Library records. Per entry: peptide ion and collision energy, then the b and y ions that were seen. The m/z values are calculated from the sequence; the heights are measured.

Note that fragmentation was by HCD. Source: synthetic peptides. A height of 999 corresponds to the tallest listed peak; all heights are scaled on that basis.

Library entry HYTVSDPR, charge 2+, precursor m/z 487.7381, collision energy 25
175.119 30 y1
272.172 999 y2
301.130 370 b2
402.177 40 b3
474.231 20 y4
501.246 20 b4
573.299 50 y5
674.347 370 y6
703.305 569 b6
837.410 200 y7

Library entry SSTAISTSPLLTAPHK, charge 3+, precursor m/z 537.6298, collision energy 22
147.113 67 y1
175.071 155 b2
276.119 89 b3
333.700 22 y6++
347.156 178 b4
381.224 89 y3
438.769 178 y8++
452.262 67 y4
460.240 111 b5
482.285 133 y9++
532.809 200 y10++
547.272 22 b6
553.309 133 y5
576.325 999 y11++
632.867 888 y12++
666.393 67 y6
668.385 555 y13++
718.909 333 y14++
876.530 178 y8
963.562 44 y9
1151.642 44 y11

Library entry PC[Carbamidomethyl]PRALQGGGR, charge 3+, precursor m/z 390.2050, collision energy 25
258.091 110 b2
346.183 50 y4
456.262 999 y9++
474.242 20 y5
536.277 420 y10++
658.363 10 y7

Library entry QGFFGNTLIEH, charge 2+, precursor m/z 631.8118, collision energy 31
156.077 999 y1
186.087 350 b2
285.119 649 y2
333.156 579 b3
398.203 470 y3
465.738 80 y8++
480.224 20 b4
511.287 180 y4
539.272 20 y9++
612.335 220 y5
726.378 190 y6
783.400 869 y7
865.420 10 b8
930.468 430 y8
1077.536 130 y9
1134.558 110 y10

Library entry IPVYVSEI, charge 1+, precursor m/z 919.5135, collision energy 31
132.102 10 y1
211.144 599 b2
261.145 40 y2
310.213 679 b3
348.177 160 y3
473.276 999 b4
572.344 460 b5
610.308 110 y5
659.376 130 b6
788.419 160 b7
806.429 190 y7

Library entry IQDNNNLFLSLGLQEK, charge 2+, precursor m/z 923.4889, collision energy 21
147.113 80 y1
242.150 370 b2
276.155 140 y2
357.177 110 b3
404.214 160 y3
471.220 70 b4
517.298 90 y4
574.320 999 y5
585.263 70 b5
687.404 260 y6
699.306 90 b6
774.436 559 y7
802.918 90 y14++
812.390 200 b7
866.947 140 y15++
887.520 529 y8
959.458 120 b8
1034.588 669 y9
1072.542 110 b9
1147.672 180 y10
1159.574 80 b10
1261.715 130 y11
1272.658 170 b11
1329.680 30 b12
1375.758 70 y12
1442.764 50 b13
1489.801 80 y13
1570.822 30 b14
1604.828 310 y14
1699.865 20 b15